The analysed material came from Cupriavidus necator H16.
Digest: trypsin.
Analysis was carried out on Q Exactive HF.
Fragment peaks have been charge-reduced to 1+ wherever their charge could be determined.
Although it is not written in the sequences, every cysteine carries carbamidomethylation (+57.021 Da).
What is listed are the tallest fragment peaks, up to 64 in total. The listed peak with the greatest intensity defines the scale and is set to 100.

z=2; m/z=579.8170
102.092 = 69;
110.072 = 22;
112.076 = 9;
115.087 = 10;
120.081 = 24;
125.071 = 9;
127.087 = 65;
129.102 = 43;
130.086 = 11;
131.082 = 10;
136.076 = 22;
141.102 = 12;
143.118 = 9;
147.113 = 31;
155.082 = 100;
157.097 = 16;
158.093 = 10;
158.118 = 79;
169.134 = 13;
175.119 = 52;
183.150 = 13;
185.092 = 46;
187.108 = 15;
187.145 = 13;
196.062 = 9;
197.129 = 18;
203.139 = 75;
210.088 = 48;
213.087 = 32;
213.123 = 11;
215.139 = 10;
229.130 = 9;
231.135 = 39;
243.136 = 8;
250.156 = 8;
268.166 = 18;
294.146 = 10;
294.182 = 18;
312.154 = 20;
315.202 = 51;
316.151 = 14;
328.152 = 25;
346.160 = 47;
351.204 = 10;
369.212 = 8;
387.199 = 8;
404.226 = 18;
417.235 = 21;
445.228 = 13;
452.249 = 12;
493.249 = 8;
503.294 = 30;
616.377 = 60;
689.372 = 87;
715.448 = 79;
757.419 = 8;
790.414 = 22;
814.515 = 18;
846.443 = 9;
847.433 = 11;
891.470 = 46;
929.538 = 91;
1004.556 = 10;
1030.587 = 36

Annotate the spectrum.
175.119 → y(1)+
493.249 → y(5)+
689.372 → y(7)+
790.414 → y(8)+
891.470 → y(9)+
1004.556 → y(10)+
155.082 → b(2)+
268.166 → b(3)+
369.212 → b(4)+
158.093 → y(1)-NH3+
387.199 → y(8)-NH3++
250.156 → b(3)-H2O+
351.204 → b(4)-H2O+
452.249 → b(5)-H2O+
127.087 → a(2)+
120.081 → immonium F

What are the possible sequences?
GPLTTPVGGGFR [very strong]